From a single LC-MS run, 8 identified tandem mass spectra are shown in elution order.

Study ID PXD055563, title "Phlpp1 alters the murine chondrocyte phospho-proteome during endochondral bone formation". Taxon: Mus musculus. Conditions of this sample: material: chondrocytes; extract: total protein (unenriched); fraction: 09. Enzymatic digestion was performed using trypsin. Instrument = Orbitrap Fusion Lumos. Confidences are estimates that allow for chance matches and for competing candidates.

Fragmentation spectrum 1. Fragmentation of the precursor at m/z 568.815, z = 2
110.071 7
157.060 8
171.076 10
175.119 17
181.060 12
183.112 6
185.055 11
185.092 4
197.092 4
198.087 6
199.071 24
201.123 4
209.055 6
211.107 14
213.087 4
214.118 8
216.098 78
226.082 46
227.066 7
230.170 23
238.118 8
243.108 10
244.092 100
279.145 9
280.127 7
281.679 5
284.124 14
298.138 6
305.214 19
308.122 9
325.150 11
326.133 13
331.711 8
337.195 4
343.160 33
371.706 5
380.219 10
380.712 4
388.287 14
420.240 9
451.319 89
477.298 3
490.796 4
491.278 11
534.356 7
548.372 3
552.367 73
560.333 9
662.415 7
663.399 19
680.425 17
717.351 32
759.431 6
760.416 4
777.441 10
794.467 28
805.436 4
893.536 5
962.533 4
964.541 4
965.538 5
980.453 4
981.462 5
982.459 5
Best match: NEVNQTK(tmtpro), probability 99%
Formula: C41[13C]7H82N12[15N]2O17
Source protein: tRNA-specific adenosine deaminase 2 (Adat2, Q6P6J0)
Residues: 60-66
Observed mass: 1135.615 Da
What each peak is: internal VN (214.118), a2 (216.098), b2-H2O (226.082), b2-NH3 (227.066), internal NQ (243.108), b2 (244.092), tag ion (305.214), b3-H2O (325.150), b3-NH3 (326.133), b3 (343.160), y1 (451.319), y2-H2O (534.356), y2 (552.367), y3-H2O (662.415), y3-NH3 (663.399), y3 (680.425), y4-NH3 (777.441), y4 (794.467), y5 (893.536)

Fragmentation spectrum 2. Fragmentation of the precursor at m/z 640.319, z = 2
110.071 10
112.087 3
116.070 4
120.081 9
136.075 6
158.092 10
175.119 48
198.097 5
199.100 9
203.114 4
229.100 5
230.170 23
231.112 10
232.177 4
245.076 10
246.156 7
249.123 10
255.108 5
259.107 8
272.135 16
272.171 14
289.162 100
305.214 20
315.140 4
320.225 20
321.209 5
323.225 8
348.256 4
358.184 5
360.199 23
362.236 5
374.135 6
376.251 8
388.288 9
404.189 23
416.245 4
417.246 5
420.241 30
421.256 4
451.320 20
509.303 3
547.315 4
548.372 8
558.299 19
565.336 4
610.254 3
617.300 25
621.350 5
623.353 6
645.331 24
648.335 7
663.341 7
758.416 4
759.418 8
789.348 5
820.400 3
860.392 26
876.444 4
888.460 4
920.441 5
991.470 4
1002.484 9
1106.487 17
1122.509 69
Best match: (tmtpro)-DPMIDN(deam)NR, probability 98%
Formula: C46[13C]7H87N13[15N]2O19S
Source protein: Protein arginine N-methyltransferase 5 (Prmt5, Q8CIG8)
Residues: 527-534
Observed mass: 1278.623 Da
What each peak is: immonium R-NH3 (112.087), y1-NH3 (158.092), y1 (175.119), y2-NH3 (272.135), y2 (289.162), tag ion (305.214), y3 (404.189), b1 (420.241), b3 (648.335), y7 (860.392), b5 (876.444), b6 (991.470)

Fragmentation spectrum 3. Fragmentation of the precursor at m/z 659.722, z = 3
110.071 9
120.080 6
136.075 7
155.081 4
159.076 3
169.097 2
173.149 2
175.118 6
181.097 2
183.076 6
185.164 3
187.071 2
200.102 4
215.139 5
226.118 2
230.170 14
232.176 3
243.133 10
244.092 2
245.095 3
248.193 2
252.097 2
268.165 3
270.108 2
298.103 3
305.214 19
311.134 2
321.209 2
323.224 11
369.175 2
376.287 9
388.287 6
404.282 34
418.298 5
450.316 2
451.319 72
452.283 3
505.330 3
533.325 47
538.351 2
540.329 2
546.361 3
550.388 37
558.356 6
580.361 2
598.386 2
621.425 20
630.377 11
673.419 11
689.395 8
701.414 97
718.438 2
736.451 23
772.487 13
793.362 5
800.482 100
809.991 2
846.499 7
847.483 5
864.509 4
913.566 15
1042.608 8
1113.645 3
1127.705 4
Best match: (tmtpro)-VEPAVIEAQN(deam)AVK(tmtpro), probability 99%
Formula: C76[13C]14H151N17[15N]4O27
Source protein: Cytoplasmic dynein 1 heavy chain 1 (Dync1h1, Q9JHU4)
Residues: 3283-3295
Observed mass: 1976.144 Da
What each peak is: internal N(deam)A-CO (159.076), internal PA (169.097), internal N(deam)A (187.071), internal AQ (200.102), internal IE-CO (215.139), internal IE (243.133), internal QN(deam) (244.092), internal PAV (268.165), tag ion (305.214), a1 (376.287), b1 (404.282), y1 (451.319), a2 (505.330), b2 (533.325), y2 (550.388), y3 (621.425), b3 (630.377), a4 (673.419), b4 (701.414), y4-H2O (718.438), y4 (736.451), a5 (772.487), b5 (800.482), y5-NH3 (847.483), y5 (864.509), b6 (913.566), b7 (1042.608), b8 (1113.645)

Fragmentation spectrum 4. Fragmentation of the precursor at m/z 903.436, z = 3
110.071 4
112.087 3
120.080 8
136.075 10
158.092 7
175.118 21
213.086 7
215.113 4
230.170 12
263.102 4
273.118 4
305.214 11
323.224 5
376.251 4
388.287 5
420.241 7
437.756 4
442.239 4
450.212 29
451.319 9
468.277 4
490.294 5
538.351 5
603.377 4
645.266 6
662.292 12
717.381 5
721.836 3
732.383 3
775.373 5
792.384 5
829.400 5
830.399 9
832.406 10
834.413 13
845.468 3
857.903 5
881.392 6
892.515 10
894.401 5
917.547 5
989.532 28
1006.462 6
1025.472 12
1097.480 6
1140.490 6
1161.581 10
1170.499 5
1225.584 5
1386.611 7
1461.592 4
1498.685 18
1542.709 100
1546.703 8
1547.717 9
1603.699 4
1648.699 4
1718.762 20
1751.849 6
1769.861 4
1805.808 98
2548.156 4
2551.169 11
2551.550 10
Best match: (tmtpro)-ANIRDN(deam)GDGTYTVSYLPDMSGR as its M+1 isotope, probability 90%
Formula: C108[13C]7H180N30[15N]2O41S
Source protein: Filamin-C (Flnc, Q8VHX6)
Residues: 1589-1610
Observed mass: 2707.286 Da (M+1 peak)
What each peak is: immonium R-NH3 (112.087), immonium Y (136.075), y1-NH3 (158.092), y1 (175.118), y2-NH3 (215.113), tag ion (305.214), b1 (376.251), b5(2+) (437.756), y4 (450.212), b2 (490.294), b3 (603.377), y6-NH3 (645.266), y6 (662.292), y7 (775.373), b12(2+) (792.384), b6 (989.532), y9 (1025.472), b8 (1161.581), y11 (1225.584), y16 (1718.762), b14-H2O (1751.849), b14 (1769.861)

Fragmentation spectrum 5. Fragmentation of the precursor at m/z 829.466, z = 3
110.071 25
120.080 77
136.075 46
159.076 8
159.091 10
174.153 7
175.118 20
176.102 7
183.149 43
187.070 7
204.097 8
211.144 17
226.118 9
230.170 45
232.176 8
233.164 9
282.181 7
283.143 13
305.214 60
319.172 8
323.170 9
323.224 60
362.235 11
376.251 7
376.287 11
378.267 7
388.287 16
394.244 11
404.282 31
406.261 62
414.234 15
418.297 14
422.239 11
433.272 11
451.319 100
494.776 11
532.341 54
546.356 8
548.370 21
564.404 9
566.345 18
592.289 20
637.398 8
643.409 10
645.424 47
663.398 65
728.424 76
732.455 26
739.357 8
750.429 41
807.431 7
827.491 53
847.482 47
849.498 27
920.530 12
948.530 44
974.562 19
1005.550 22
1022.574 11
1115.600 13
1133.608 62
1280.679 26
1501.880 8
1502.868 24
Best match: (tmtpro)-VQISDTGQFLGSVVSPDK(tmtpro) as its M+1 isotope, probability 99%
Formula: C98[13C]14H183N23[15N]4O35
Observed mass: 2485.376 Da (M+1 peak)
What each peak is: immonium F (120.080), internal TG (159.076), tag ion (305.214), a1 (376.287), b1 (404.282), y1 (451.319), b2 (532.341), y2 (566.345), b3 (645.424), y3 (663.398), b4 (732.455), y4 (750.429), b5 (847.482), y5 (849.498), a6 (920.530), b6 (948.530), b7 (1005.550), b8-H2O (1115.600), b8 (1133.608), b9 (1280.679)

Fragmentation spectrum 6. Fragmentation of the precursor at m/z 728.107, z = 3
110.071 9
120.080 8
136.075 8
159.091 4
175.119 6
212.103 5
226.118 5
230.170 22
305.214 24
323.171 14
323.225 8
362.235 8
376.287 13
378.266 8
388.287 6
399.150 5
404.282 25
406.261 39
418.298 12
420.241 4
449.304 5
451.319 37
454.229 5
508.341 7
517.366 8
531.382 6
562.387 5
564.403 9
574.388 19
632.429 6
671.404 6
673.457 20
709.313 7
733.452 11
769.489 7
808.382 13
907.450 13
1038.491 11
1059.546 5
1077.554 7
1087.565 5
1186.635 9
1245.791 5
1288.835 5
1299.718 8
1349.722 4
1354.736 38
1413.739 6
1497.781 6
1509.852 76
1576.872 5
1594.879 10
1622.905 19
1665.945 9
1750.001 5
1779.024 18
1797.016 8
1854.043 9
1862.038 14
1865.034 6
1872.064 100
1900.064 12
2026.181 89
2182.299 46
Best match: (tmtpro)-VLGVPIIVQASQAEK(tmtpro) with a sodium ion in place of a proton (+21.982 Da) (unlocalised), probability 90%
Source protein: RNA-binding protein 39 (Rbm39, Q8VH51)
Residues: 218-232
Observed mass: 2181.299 Da
What each peak is: tag ion (305.214), a1 (376.287), b1 (404.282), y1 (451.319), b2 (517.366), b3 (574.388), b4 (673.457), y7 (1087.565), y8 (1186.635), y9 (1299.718), y11 (1509.852), y13 (1665.945), y14 (1779.024), precursor (2182.299)

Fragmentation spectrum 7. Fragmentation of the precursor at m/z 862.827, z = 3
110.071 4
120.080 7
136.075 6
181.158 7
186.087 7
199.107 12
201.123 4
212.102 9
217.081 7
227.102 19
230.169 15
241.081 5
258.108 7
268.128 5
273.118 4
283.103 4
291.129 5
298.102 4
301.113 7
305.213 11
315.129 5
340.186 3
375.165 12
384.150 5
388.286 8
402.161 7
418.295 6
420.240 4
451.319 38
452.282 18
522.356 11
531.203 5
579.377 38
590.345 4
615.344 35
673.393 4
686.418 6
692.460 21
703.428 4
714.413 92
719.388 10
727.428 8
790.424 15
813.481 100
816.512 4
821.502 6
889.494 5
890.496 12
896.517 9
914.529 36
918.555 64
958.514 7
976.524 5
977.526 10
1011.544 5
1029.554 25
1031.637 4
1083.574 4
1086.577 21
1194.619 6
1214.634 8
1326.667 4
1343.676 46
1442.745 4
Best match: (tmtpro)-FYVVTDGQEVLLPEIGAK(tmtpro), probability 99%
Formula: C108[13C]14H194N22[15N]4O34
Source protein: Mannosyl-oligosaccharide glucosidase (Mogs, Q80UM7)
Residues: 206-223
Observed mass: 2585.459 Da
What each peak is: immonium F (120.080), immonium Y (136.075), internal GQ (186.087), internal PE-CO (199.107), internal VT (201.123), internal TD (217.081), internal PE (227.102), internal QE (258.108), internal DGQ (301.113), tag ion (305.213), internal GQE (315.129), internal LPE (340.186), internal TDGQ (402.161), y1 (451.319), b1 (452.282), y2 (522.356), y3 (579.377), b2 (615.344), a3 (686.418), y4 (692.460), b3 (714.413), b4 (813.481), y5 (821.502), b5-H2O (896.517), b5 (914.529), y6 (918.555), b6-H2O (1011.544), b6 (1029.554), y7 (1031.637), b7 (1086.577), b8 (1214.634), b9 (1343.676), b10 (1442.745)

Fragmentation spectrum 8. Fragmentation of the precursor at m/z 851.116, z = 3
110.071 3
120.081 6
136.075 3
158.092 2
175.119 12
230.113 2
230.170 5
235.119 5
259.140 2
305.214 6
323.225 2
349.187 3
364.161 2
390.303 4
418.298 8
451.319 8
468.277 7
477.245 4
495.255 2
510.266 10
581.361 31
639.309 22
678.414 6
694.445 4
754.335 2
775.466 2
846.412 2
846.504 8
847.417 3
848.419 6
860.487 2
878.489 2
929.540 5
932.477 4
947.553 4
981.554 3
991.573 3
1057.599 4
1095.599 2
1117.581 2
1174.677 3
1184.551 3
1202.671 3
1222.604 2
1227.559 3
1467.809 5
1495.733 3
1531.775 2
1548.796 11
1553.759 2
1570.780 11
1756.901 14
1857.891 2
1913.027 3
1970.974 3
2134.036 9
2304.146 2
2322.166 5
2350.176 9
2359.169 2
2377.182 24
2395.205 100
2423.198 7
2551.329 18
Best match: (tmtpro)-IYLTADNLVLNLQDESFTR, carrying a sodium ion in place of a proton (+21.982 Da) at an undetermined site, probability 90%
Source protein: Prohibitin-2 (Phb2, O35129)
Residues: 271-289
Observed mass: 2550.326 Da
What each peak is: immonium F (120.081), immonium Y (136.075), y1-NH3 (158.092), y1 (175.119), y2-NH3 (259.140), tag ion (305.214), a1 (390.303), b1 (418.298), y4 (510.266), b2 (581.361), y5 (639.309), b3 (694.445), y6 (754.335), b7 (1117.581), y10 (1222.604), y13-NH3 (1531.775), y13 (1548.796), y16 (1857.891), b14 (1913.027), y17 (1970.974), y18 (2134.036), precursor (2551.329)